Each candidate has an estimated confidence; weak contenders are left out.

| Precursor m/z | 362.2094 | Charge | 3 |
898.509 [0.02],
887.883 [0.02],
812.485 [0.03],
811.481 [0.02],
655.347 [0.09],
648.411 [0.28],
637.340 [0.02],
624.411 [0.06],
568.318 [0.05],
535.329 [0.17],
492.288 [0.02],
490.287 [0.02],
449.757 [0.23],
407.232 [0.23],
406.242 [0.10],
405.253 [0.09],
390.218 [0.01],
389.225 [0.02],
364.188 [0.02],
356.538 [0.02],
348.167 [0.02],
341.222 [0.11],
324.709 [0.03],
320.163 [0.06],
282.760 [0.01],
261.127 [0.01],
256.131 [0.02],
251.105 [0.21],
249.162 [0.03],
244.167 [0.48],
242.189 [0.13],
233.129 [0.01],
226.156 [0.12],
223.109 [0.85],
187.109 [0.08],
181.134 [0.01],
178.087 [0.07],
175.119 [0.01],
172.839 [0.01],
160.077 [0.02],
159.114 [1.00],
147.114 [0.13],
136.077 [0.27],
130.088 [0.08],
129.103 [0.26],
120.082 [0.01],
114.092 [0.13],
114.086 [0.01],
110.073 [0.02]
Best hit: SVSYIKYPK
ID confidence: confident
Modified residues: none; Calculated monoisotopic mass: 1083.5964 Da; Intensity explained: 86%; Bonds covered: 7 of 8; Protein match: WD repeat-containing protein WRAP73 (WRAP73, Q9P2S5); Location: 125-133; Neutral mass: 1083.606 Da; Stretches of unproven order: S1-V2
Peak identities: y1 147.114, y2 244.167, y3 407.232, y4 535.329, y5 648.411, y5 2+ 324.709, y6 811.481, y6 2+ 406.242, y7 898.509, y7 2+ 449.757, b2 187.109, y1-H2O 129.103, y1-NH3 130.088, y2-H2O 226.156, y8-H2O 2+ 490.287, b3-H2O 256.131, a2 159.114, int. SY-CO 223.109, int. YP-CO 233.129, int. IK 242.189, int. SY 251.105, int. YP 261.127, int. SYI 364.188, int. YIK 405.253, int. SYIK 492.288, int. YIKY 568.318, imm Y 136.077

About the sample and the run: The biological source of the sample is Homo sapiens. The protein sample was treated with trypsin for digestion. Fragmentation | HCD.